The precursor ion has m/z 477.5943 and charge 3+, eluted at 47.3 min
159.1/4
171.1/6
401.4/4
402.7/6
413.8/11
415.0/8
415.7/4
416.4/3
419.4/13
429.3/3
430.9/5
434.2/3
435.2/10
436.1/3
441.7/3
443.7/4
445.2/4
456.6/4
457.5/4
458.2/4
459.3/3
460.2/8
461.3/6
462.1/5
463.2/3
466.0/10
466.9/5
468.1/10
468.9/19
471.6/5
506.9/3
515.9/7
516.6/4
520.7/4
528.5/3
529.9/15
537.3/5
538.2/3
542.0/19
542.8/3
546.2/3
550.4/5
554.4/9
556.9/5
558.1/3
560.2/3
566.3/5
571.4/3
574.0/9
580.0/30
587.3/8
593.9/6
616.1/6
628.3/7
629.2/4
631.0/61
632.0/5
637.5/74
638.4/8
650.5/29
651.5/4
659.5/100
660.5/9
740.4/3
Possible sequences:
#1 IGSDLDKGEDLLR [near certain, 99%]
Mass error: +13.8 ppm
Intensity explained: 36%
Cleavages seen: 5 of 12
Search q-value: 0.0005
Assigned peaks:
y3+ 401.4
y9++ 529.9
y10++ 587.3
y11++ 631.0
y12++ 659.5
b2+ 171.1
y12-H2O++ 650.5
b5-H2O+ 468.1

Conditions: Label-free quantitative proteomics of the free-living diazotroph Azotobacter chroococcum grown under nitrogen-fixing (diazotrophic) and/or phosphorus-mobilizing conditions. Cells were sampled at matched growth and consumption rates to compare proteome changes between conditions. The dataset was later reanalysed to test how statistical methods affect functional enrichment. Conditions of this sample: organism: Azotobacter chroococcum; strain: NCIMB 8003; material: cells. The protease here was trypsin. Instrument: Orbitrap Fusion, CID. Fragments were measured at unit resolution, so match them within 0.5 m/z.